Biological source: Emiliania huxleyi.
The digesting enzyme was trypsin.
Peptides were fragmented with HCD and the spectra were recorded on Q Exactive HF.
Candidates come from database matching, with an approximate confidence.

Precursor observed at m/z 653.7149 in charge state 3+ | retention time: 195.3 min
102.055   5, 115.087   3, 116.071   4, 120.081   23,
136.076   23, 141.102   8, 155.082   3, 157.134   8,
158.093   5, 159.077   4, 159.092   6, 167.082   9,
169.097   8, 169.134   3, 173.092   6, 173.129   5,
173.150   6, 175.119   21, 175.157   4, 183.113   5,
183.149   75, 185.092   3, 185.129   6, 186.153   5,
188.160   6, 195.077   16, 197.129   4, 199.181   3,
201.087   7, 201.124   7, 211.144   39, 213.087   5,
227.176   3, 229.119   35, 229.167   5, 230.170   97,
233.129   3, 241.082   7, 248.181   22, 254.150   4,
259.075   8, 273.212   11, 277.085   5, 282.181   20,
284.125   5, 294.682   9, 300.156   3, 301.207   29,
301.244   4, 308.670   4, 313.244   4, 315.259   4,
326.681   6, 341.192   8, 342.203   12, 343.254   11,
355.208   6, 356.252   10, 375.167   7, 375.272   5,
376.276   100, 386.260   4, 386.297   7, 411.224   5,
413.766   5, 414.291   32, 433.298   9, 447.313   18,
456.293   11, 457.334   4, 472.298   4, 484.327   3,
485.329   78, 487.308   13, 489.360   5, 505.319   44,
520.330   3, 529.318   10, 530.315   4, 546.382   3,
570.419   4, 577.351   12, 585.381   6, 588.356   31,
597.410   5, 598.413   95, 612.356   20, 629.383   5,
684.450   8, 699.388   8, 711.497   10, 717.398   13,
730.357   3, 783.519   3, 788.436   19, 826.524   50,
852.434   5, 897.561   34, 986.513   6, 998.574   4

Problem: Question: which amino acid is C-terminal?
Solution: Lysine [K].

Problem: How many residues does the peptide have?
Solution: It has 14 residues.

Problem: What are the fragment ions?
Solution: {"y1": 376.28, "y2": 505.32, "y3²⁺": 326.68, "y5": 852.43, "b1": 301.21, "b2": 414.29, "b3": 485.33, "b4": 598.41, "b5": 711.50, "b6": 826.52, "b7": 897.56, "y2-H2O": 487.31, "y3-CH4SO": 588.36, "y3-CH4SO²⁺": 294.68, "y4-CH4SO": 717.40, "y5-CH4SO": 788.44, "y7-CH4SO": 998.57, "a1": 273.21, "a2": 386.30, "a3": 457.33, "a4": 570.42, "internal APL": 282.18, "internal DAP": 284.13, "internal LDA": 300.16, "internal LLD": 342.20, "internal PLAE": 411.22, "Imm-E": 102.06, "cleaved tag": 230.17}

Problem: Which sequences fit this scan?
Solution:
* [TMT6plex]-AIALLDAPLAEM[Oxidation]EK[TMT6plex] - firm

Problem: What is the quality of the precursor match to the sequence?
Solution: That is an error of +3.3 ppm, since the calculated m/z is 653.7127.

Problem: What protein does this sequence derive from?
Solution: Rab GDP dissociation inhibitor (EHUX00137_LOCUS8543, A0A7S3W5N4), residues 384 to 397 (other genes whose proteins hold it: 1).